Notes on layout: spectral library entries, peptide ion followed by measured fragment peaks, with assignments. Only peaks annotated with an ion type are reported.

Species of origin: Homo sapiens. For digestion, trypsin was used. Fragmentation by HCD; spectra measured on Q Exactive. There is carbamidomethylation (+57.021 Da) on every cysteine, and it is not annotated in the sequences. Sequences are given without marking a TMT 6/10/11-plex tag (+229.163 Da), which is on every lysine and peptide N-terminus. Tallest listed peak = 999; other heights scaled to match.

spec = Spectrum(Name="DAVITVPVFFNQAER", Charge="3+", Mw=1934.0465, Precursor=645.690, peak_list=[(120.081, 145, "Imm-F"), (158.092, 40, "y1-NH3"), (169.134, 448, "internal VP-CO"), (175.119, 176, "y1"), (197.129, 301, "internal VP"), (230.171, 72, "whole tag"), (243.109, 65, "internal NQ"), (262.118, 31, "internal FN"), (267.149, 70, "internal FF-CO"), (295.144, 29, "internal FF"), (304.161, 28, "y2"), (314.146, 31, "internal NQA"), (344.197, 97, "internal PVF"), (345.198, 227, "b1"), (358.172, 25, "y3-NH3"), (375.199, 37, "y3"), (388.240, 123, "a2"), (409.187, 31, "internal FFN"), (416.235, 491, "b2"), (486.232, 23, "y4-NH3"), (487.309, 170, "a3"), (491.266, 35, "internal PVFF"), (503.258, 43, "y4"), (515.303, 999, "b3"), (600.274, 49, "y5-NH3"), (600.393, 41, "a4"), (617.301, 133, "y5"), (628.388, 453, "b4"), (701.442, 33, "a5"), (711.425, 705, "b5-H2O"), (729.435, 365, "b5"), (747.345, 25, "y6-NH3"), (764.369, 194, "y6"), (800.510, 32, "a6"), (810.494, 99, "b6-H2O"), (828.504, 69, "b6"), (894.417, 26, "y7-NH3"), (911.438, 425, "y7"), (1010.507, 132, "y8"), (1090.532, 39, "y9-NH3"), (1107.559, 381, "y9")])
Chance of being right: 99%